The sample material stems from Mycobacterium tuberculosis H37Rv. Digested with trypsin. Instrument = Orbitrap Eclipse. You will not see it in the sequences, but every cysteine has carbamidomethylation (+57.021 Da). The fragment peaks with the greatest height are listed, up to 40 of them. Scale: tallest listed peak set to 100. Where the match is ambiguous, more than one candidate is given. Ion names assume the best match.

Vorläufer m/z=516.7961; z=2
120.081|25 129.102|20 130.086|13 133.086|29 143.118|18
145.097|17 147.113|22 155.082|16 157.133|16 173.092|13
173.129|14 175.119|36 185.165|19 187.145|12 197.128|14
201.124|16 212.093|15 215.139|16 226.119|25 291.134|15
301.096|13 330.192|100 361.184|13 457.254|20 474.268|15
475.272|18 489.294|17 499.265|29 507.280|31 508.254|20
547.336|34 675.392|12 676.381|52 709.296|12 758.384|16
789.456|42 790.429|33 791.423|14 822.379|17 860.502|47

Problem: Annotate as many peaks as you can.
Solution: 147.113 y1+, 547.336 y4+, 676.381 y5+, 789.456 y6+, 860.502 y7+, 173.092 b2+, 129.102 y1-H2O+, 130.086 y1-NH3+, 155.082 b2-H2O+, 226.119 b3-H2O+, 145.097 a2+, 120.081 imm. F

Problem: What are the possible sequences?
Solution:
  ATALEFRPK: almost certain, 99%